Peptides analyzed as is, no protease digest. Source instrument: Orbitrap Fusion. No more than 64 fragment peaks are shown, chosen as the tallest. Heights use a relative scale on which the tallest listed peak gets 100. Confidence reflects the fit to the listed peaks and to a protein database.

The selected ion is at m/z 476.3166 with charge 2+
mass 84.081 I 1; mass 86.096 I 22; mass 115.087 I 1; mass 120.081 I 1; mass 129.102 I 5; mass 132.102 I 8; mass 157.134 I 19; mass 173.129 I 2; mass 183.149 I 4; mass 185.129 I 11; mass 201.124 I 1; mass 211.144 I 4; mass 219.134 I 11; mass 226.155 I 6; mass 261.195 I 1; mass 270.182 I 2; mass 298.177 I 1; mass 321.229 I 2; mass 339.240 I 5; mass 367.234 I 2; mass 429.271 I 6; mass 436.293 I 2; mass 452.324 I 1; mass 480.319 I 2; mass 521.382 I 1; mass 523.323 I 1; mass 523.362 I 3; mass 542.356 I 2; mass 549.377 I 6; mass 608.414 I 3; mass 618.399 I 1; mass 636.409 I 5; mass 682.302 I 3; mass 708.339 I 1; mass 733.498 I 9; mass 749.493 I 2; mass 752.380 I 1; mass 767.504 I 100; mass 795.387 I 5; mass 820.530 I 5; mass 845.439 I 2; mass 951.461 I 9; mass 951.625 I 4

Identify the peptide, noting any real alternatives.
ALPKLPISL (0.99)

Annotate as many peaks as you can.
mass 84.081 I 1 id K-NH3 immonium; mass 86.096 I 22 id L/I immonium; mass 115.087 I 1 id ?; mass 120.081 I 1 id ?; mass 129.102 I 5 id ?; mass 132.102 I 8 id y1; mass 157.134 I 19 id a2; mass 173.129 I 2 id ?; mass 183.149 I 4 id LP-CO internal; mass 185.129 I 11 id b2; mass 201.124 I 1 id y2-H2O; mass 211.144 I 4 id LP internal; mass 219.134 I 11 id y2; mass 226.155 I 6 id PK internal; mass 261.195 I 1 id ?; mass 270.182 I 2 id ?; mass 298.177 I 1 id PIS internal; mass 321.229 I 2 id ?; mass 339.240 I 5 id LPK internal; mass 367.234 I 2 id ?; mass 429.271 I 6 id y4; mass 436.293 I 2 id PKLP internal; mass 452.324 I 1 id LPKL internal; mass 480.319 I 2 id ?; mass 521.382 I 1 id ?; mass 523.323 I 1 id ?; mass 523.362 I 3 id b5; mass 542.356 I 2 id y5; mass 549.377 I 6 id PKLPI internal; mass 608.414 I 3 id ?; mass 618.399 I 1 id ?; mass 636.409 I 5 id PKLPIS internal; mass 682.302 I 3 id ?; mass 708.339 I 1 id ?; mass 733.498 I 9 id b7; mass 749.493 I 2 id y7-H2O; mass 752.380 I 1 id ?; mass 767.504 I 100 id y7; mass 795.387 I 5 id ?; mass 820.530 I 5 id b8; mass 845.439 I 2 id ?; mass 951.461 I 9 id ?; mass 951.625 I 4 id prec

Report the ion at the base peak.
That peak, m/z 767.504, is y7: the last 7 residues (PKLPISL), charge 1+.

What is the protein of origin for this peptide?
Mediator of RNA polymerase II transcription subunit 16 (MED16, Q9Y2X0), residues 355 to 363.